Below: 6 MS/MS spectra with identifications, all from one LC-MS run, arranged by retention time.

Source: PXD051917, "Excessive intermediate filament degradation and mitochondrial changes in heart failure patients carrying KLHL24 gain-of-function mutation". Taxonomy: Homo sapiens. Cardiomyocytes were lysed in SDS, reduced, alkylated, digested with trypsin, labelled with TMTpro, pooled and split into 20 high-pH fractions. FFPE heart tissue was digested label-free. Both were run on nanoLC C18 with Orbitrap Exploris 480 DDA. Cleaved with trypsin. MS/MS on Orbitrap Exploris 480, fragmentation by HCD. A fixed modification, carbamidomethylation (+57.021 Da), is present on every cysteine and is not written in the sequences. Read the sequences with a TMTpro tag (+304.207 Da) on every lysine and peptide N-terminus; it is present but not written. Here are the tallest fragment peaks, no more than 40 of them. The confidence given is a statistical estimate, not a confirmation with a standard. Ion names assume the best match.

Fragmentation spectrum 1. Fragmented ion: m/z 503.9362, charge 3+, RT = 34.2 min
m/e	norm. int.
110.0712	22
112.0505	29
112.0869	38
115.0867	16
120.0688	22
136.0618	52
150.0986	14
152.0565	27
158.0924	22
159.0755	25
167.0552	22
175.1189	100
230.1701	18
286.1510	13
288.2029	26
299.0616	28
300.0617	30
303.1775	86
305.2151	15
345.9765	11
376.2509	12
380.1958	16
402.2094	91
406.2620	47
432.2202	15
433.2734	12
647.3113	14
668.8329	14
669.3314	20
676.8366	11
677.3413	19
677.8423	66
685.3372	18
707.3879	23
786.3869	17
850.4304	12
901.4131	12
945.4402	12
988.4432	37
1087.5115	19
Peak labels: {"175.12": "y1 +R", "303.18": "y2 +Q", "432.22": "y3 +E", "402.21": "y6 2+ +TNR", "406.26": "b1 +T", "707.39": "b4 +VSD", "158.09": "y1-NH3", "286.15": "y2-NH3", "685.34": "y5-NH3", "786.39": "y6-NH3", "901.41": "y7-NH3", "988.44": "y8-NH3", "1087.51": "y9-NH3", "112.09": "immonium R-NH3", "305.22": "cleaved tag"}
Shortlist: {"TVSDTNREQR": "99%"}
Calculated monoisotopic mass: 1508.7868 Da | Precursor neutral mass: 1508.787 Da | Residues the ladder does not order: V2-D4, T5-R7

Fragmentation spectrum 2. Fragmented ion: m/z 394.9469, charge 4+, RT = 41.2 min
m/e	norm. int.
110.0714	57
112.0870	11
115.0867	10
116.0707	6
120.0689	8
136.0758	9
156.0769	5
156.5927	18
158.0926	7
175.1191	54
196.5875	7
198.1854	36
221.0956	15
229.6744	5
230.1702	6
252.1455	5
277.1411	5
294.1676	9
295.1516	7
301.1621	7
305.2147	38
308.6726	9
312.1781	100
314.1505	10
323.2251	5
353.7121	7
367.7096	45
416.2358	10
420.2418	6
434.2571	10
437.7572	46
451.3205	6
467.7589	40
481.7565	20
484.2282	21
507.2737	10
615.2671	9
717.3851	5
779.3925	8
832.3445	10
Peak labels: {"175.12": "y1 +R", "312.18": "y2 +H", "156.59": "y2 2+", "484.23": "y4 +GD", "615.27": "y5 +M", "434.26": "b1 +E", "367.71": "b4 2+ +GSR", "416.24": "b5 2+ +P", "481.76": "b6 2+ +M", "158.09": "y1-NH3", "294.17": "y2-H2O", "295.15": "y2-NH3", "717.39": "b4-NH3", "301.16": "internal-GSR", "110.07": "immonium H", "112.09": "immonium R-NH3", "305.21": "cleaved tag"}
Shortlist: {"EGSRPMMGDHR": "99%"}
Calculated monoisotopic mass: 1575.7571 Da | Precursor neutral mass: 1575.758 Da | Residues the ladder does not order: G2-R4, G8-D9

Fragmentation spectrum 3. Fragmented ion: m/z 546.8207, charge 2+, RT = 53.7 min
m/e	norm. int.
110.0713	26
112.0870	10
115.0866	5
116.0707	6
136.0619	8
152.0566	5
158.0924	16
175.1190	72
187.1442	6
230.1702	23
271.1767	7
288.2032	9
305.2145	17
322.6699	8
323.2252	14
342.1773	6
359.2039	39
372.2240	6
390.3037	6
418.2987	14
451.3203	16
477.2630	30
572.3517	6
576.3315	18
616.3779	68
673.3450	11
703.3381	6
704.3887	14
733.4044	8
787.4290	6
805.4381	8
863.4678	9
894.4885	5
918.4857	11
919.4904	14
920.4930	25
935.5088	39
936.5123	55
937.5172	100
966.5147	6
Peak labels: {"175.12": "y1 +R", "288.20": "y2 +I", "616.38": "y5 +VQT", "477.26": "b2 +GD", "576.33": "b3 +V", "704.39": "b4 +Q", "805.44": "b5 +T", "158.09": "y1-NH3", "271.18": "y2-NH3", "372.22": "y3-NH3", "787.43": "b5-H2O", "112.09": "immonium R-NH3", "305.21": "cleaved tag"}
Shortlist: {"GDVQTIR": "99%"}
Calculated monoisotopic mass: 1091.6260 Da | Precursor neutral mass: 1091.627 Da | Residues the ladder does not order: G1-D2

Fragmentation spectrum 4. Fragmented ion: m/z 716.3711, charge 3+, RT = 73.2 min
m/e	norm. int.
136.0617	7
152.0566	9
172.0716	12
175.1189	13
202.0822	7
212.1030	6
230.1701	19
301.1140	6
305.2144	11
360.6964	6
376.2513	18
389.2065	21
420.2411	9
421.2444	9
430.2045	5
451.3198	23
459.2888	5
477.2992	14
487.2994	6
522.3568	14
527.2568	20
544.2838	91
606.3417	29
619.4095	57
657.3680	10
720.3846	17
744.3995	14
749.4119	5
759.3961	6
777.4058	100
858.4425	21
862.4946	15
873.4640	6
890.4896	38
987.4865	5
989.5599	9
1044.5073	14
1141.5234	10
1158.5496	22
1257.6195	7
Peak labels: {"175.12": "y1 +R", "544.28": "y5", "657.37": "y6 +I", "744.40": "y7 +S", "858.44": "y8 +N", "987.49": "y9 +E", "1044.51": "y10 +G", "1158.55": "y11 +N", "1257.62": "y12 +V", "376.25": "b1 +A", "477.30": "b2 +T", "606.34": "b3 +E", "720.38": "b4 +N", "777.41": "b5 +G", "890.49": "b6 +L", "989.56": "b7 +V", "430.20": "y4-NH3", "527.26": "y5-NH3", "1141.52": "y11-NH3", "459.29": "b2-H2O", "759.40": "b5-H2O", "873.46": "b6-NH3", "749.41": "a5", "862.49": "a6", "172.07": "internal-NG", "202.08": "internal-NS", "212.10": "internal-PN", "301.11": "internal-ENG", "305.21": "cleaved tag"}
Shortlist: {"ATENGLVNGENSIPNGTR": "99%"}
Calculated monoisotopic mass: 2146.0939 Da | Precursor neutral mass: 2146.091 Da | Residues the ladder does not order: P14-T17

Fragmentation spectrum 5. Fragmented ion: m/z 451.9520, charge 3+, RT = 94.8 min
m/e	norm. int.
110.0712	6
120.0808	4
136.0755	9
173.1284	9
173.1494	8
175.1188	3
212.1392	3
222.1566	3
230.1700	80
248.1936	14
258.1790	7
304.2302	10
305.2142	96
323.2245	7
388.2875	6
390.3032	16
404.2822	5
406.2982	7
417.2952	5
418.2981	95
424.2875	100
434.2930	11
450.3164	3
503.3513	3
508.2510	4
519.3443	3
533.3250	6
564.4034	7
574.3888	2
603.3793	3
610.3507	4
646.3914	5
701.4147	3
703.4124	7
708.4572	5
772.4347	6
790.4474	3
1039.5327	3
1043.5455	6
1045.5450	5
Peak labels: {"564.40": "y2 +IK", "708.46": "y4 +GS", "418.30": "b1 +L", "646.39": "b3 +PM", "703.41": "b4 +G", "790.45": "b5 +S", "434.29": "y1-NH3", "772.43": "b5-H2O", "390.30": "a1", "305.21": "cleaved tag"}
Shortlist: {"LPMGSIK": "99%"}
Calculated monoisotopic mass: 1352.8347 Da | Precursor neutral mass: 1352.834 Da | Residues the ladder does not order: P2-M3, I6-K7

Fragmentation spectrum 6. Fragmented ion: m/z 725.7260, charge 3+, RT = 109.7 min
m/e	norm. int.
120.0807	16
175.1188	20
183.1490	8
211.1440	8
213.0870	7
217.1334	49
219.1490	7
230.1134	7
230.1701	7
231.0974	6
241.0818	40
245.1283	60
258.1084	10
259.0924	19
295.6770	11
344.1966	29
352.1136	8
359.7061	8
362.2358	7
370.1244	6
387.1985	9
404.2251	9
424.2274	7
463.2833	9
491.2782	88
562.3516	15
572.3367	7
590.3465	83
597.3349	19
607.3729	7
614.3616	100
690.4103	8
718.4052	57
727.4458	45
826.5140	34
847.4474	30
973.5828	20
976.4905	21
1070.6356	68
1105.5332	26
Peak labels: {"175.12": "y1 +R", "404.23": "y3 +TQ", "614.36": "y5 +PL", "727.45": "y6 +L", "826.51": "y7 +V", "973.58": "y8 +F", "1070.64": "y9 +P", "362.24": "b1 +G", "491.28": "b2 +E", "590.35": "b3 +V", "718.41": "b4 +Q", "847.45": "b5 +E", "976.49": "b6 +E", "1105.53": "b7 +E", "387.20": "y3-NH3", "597.33": "y5-NH3", "572.34": "b3-H2O", "463.28": "a2", "562.35": "a3", "690.41": "a4", "183.15": "internal-LP-CO", "211.14": "internal-LP", "217.13": "internal-PF-CO", "230.11": "internal-TQ", "231.10": "internal-EE-CO", "241.08": "internal-EE-H2O", "245.13": "internal-PF", "258.11": "internal-QE", "259.09": "internal-EE", "344.20": "internal-PFV", "120.08": "immonium F"}
Shortlist: {"GEVQEEEPFVLPLTQR": "99%"}
Calculated monoisotopic mass: 2174.1544 Da | Precursor neutral mass: 2174.156 Da | Residues the ladder does not order: P12-L13, T14-Q15